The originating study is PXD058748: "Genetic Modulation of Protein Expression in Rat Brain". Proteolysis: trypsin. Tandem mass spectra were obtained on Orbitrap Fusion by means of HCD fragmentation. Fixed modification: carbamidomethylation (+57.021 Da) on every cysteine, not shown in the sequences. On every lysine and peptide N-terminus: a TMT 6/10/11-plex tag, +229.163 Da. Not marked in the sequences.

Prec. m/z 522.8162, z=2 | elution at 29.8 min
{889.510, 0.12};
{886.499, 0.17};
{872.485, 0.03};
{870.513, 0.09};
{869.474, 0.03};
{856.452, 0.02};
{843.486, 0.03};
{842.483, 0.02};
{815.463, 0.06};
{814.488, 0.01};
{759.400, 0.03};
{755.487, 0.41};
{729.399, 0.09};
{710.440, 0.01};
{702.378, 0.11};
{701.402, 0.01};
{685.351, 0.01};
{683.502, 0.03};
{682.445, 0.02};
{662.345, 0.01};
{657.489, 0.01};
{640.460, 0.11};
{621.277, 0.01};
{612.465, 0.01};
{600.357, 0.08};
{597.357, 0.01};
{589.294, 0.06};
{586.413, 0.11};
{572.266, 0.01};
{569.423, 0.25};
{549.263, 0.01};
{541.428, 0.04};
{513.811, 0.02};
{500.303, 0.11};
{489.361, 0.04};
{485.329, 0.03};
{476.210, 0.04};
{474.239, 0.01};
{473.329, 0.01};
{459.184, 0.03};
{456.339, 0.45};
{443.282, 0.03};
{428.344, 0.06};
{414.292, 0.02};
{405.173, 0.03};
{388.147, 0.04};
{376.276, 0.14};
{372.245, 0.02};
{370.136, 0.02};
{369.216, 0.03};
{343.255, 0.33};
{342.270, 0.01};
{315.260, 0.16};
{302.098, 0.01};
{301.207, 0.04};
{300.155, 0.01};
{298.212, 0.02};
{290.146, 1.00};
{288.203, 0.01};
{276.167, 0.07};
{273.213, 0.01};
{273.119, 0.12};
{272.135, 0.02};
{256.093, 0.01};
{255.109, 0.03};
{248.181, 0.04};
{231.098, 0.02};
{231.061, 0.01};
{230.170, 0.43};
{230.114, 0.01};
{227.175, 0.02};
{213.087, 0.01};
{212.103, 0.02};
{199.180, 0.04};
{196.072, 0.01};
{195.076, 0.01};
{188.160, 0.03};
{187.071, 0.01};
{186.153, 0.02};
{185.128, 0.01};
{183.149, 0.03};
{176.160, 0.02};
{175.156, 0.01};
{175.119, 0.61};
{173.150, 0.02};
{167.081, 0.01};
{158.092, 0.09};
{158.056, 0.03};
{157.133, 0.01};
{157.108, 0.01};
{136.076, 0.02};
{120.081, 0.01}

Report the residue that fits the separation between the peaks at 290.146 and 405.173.
Peak-to-peak difference 115.027; matches aspartate (D), residue mass 115.027.

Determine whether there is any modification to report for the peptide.
None.

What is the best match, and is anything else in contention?
LLIADDR
ID confidence: 0.99
Lower-ranked matches: -

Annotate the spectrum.
175.119 [y1], 290.146 [y2], 405.173 [y3], 476.210 [y4], 589.294 [y5], 702.378 [y6], 343.255 [b1], 456.339 [b2], 569.423 [b3], 640.460 [b4], 755.487 [b5], 870.513 [b6], 157.108 [y1-18], 158.092 [y1-17], 272.135 [y2-18], 273.119 [y2-17], 388.147 [y3-17], 459.184 [y4-17], 572.266 [y5-17], 685.351 [y6-17], 315.260 [a1], 428.344 [a2], 541.428 [a3], 612.465 [a4], 513.811 [precursor-18^2+], 157.133 [int. IA-28], 185.128 [int. IA], 187.071 [int. AD], 199.180 [int. LI-28], 227.175 [int. LI], 231.061 [int. DD], 298.212 [int. LIA], 300.155 [int. IAD], 302.098 [int. ADD], 230.170 [intact tag]
Probable co-eluting peptide: AAAGPLPPISADTR (3+), giving 276.167 [y2], 372.245 [b2], 443.282 [b3], 500.303 [b4], 549.263 [y5], 597.357 [b5], 662.345 [y6], 710.440 [b6], 759.400 [y7], 856.452 [y8]